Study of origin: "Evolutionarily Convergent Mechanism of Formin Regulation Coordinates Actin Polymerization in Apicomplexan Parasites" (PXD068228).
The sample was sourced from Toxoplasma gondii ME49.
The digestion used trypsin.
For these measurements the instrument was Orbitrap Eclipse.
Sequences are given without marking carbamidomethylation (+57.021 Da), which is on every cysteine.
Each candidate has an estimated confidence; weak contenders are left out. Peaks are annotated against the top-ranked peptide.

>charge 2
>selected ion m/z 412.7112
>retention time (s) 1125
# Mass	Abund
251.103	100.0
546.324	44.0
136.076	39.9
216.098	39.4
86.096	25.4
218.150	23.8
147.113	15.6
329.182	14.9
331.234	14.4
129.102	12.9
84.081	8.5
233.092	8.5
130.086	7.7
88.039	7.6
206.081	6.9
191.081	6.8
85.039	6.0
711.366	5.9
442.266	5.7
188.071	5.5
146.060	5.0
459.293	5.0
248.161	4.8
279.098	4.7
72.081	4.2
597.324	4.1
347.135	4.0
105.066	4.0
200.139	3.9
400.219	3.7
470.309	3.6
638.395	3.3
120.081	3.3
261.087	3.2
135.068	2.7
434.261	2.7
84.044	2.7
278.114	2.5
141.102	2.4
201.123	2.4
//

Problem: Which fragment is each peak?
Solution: y1 +K at 147.113; y2 +A at 218.150; y3 +I at 331.234; y4 +Q at 459.293; y5 +S at 546.324; b2 +DY at 279.098; y1-H2O at 129.102; y1-NH3 at 130.086; y2-H2O at 200.139; y2-NH3 at 201.123; y4-NH3 at 442.266; b2-H2O at 261.087; a1 at 88.039; a2 at 251.103; internal SQ at 216.098; internal SQI at 329.182; internal SQIA at 400.219; Q-NH3 immonium at 84.044; K-NH3 immonium at 84.081; L/I immonium at 86.096; Y immonium at 136.076

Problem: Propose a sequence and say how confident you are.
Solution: DYSQIAK, very high, 98%

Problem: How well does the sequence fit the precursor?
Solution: Error in ppm: +0.3 (calculated m/z 412.7111).

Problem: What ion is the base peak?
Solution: m/z 251.103 is labelled a2, which refers to the first 2 residues (DY), charge 1+, minus CO.

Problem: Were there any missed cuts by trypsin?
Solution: It has none.

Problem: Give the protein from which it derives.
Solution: GOLD domain-containing protein (TGME49_289800, A0A125YFZ6), residues 150 to 156 (other genes whose proteins hold it: 1).